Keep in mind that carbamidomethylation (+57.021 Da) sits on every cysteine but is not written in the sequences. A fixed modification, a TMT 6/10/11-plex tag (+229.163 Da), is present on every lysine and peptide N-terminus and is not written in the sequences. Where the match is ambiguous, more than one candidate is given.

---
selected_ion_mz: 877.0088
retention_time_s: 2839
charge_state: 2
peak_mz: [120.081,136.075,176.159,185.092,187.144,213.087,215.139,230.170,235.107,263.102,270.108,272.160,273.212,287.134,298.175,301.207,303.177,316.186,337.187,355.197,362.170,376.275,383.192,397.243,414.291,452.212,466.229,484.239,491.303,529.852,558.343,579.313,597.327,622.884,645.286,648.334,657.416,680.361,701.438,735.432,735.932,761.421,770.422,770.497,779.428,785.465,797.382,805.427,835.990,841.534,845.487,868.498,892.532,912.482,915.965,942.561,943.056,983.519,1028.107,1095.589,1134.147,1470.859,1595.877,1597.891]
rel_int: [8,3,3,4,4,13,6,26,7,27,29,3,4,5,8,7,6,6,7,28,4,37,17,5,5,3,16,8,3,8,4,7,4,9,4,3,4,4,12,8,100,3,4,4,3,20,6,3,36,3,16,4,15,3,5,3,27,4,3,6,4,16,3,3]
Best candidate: ALGSVLATCFQK
Certainty: 0.90
Other contenders: none found
Elemental formula: C73[13C]8H135N17[15N]2O21S
Mass error: +1.2 ppm
Explained intensity: 17%
Bonds covered: 7 of 11
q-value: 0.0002
Protein match: Ribosomal RNA small subunit methyltransferase A (rsmA, A0ABX6NEM6)
Protein's organism: Oceanidesulfovibrio marinus
Peak assignments: {"y1 +K": 376.275, "y5": 912.482, "y6 +A": 983.519, "b1 +A": 301.207, "b2 +L": 414.291, "b4 +GS": 558.343, "b5 +V": 657.416, "b6 +L": 770.497, "b7 +A": 841.534, "a1": 273.212, "precursor-NH3++": 868.498, "immonium F": 120.081, "cleaved tag": 230.170}

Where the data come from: Sample organism: Oceanidesulfovibrio marinus. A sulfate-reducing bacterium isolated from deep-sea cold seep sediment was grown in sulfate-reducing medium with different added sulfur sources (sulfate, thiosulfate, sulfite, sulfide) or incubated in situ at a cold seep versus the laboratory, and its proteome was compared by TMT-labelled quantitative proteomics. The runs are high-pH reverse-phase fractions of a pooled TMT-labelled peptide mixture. Conditions of this sample: run type: fraction series; strain: CS1; material: cells. The protease used was trypsin. The instrument was Q Exactive Plus, and the fragmentation method was HCD.